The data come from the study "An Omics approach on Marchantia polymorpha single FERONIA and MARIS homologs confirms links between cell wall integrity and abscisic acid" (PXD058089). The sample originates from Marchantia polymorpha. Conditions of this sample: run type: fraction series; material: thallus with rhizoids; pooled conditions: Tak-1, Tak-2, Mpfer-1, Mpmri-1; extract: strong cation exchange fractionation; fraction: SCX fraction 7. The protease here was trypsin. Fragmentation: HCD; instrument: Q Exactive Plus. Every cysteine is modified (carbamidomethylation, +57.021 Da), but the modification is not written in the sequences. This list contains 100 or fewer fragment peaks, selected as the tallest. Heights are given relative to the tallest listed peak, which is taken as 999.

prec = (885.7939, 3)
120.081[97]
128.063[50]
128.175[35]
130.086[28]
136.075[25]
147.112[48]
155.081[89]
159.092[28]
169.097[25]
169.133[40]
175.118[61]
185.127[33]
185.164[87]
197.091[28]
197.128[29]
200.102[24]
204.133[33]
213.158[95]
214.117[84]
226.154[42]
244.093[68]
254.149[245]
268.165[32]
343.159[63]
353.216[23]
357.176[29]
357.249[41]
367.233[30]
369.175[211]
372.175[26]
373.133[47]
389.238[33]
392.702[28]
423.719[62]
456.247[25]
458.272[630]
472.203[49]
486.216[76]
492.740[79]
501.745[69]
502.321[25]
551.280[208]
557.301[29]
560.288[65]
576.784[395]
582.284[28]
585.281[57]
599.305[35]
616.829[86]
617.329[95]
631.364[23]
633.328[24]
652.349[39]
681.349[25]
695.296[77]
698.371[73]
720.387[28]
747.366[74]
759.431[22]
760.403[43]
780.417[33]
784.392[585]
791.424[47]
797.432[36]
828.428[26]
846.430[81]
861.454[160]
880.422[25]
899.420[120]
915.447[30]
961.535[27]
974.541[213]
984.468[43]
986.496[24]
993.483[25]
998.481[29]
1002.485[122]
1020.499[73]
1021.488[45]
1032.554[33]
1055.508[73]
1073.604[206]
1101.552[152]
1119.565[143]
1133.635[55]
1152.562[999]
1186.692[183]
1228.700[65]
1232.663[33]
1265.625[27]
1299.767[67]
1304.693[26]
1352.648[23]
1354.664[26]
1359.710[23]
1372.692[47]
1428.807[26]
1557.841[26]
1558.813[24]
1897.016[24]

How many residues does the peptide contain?
It has 26 residues.

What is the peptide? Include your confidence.
- VLGDQSFVSSVLASLPGVDPNDPSVR (prob. 99%)

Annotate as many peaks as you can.
120.081 [imm. F] | 155.081 [PG internal] | 175.118 [y1] | 185.127 [LA internal] | 185.164 [a2] | 213.158 [b2] | 244.093 [DQ internal] | 254.149 [PGV internal] | 268.165 [LPG internal] | 367.233 [LPGV internal] | 369.175 [PGVD internal] | 392.702 [y7²⁺] | 458.272 [y4] | 576.784 [y11²⁺] | 582.284 [b6-H2O] | 633.328 [y12²⁺] | 747.366 [b7] | 784.392 [y7] | 828.428 [b8-H2O] | 846.430 [b8] | 899.420 [y8] | 915.447 [b9-H2O] | 998.481 [y9] | 1002.485 [b10-H2O] | 1020.499 [b10] | 1055.508 [y10] | 1101.552 [b11-H2O] | 1119.565 [b11] | 1152.562 [y11]

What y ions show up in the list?
y1, y4, y7, y8, y9, y10, y11 and y12.

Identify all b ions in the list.
b2, b7, b8, b10 and b11.